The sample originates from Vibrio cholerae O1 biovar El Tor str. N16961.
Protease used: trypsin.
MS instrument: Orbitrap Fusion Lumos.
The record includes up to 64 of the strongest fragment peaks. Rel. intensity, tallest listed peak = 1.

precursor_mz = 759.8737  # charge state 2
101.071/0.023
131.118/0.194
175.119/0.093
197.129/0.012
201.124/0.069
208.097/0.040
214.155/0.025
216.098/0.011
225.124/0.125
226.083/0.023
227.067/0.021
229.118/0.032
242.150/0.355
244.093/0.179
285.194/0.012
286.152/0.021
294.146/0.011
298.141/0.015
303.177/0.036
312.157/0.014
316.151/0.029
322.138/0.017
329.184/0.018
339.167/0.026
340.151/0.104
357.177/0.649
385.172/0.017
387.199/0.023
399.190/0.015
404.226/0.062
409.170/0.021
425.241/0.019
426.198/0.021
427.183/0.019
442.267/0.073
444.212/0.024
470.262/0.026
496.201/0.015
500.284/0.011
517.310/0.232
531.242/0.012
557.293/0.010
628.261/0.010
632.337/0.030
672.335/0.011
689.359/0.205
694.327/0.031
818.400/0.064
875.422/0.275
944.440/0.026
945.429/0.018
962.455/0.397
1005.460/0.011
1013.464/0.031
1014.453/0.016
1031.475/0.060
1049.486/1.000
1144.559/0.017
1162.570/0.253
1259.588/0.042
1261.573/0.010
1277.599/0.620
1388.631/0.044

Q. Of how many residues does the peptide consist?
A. The peptide has 14 residues.

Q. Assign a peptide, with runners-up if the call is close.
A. LQDISSGEGDLTQR, very strong

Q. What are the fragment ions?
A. 1049.486 y_10, 357.177 b_3, 1277.599 y_12, 962.455 y_9, 242.150 b_2, 875.422 y_8, 1162.570 y_11, 517.310 y_4, 689.359 y_6, 244.093 internal QD, 225.124 b_2-NH3, 340.151 b_3-NH3, 175.119 y_1, 442.267 a_4, 201.124 internal IS, 818.400 y_7, 404.226 y_3, 1031.475 y_10-H2O, 1388.631 y_13-NH3, 1259.588 y_12-H2O, 303.177 y_2, 229.118 internal DI, 694.327 y_13-H2O 2+, 632.337 y_5, 316.151 internal DIS, 944.440 y_9-H2O, 470.262 b_4, 339.167 b_3-H2O, 214.155 a_2, 444.212 internal QDIS, 101.071 immonium Q, 387.199 y_3-NH3, 286.152 y_2-NH3, 945.429 y_9-NH3, 329.184 a_3, 1144.559 y_11-H2O, 298.141 internal DIS-H2O, 216.098 internal QD-CO, 500.284 y_4-NH3, 672.335 y_6-NH3, 557.293 b_5

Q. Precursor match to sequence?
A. theoretical_mz=759.8734; error=+0.4 ppm.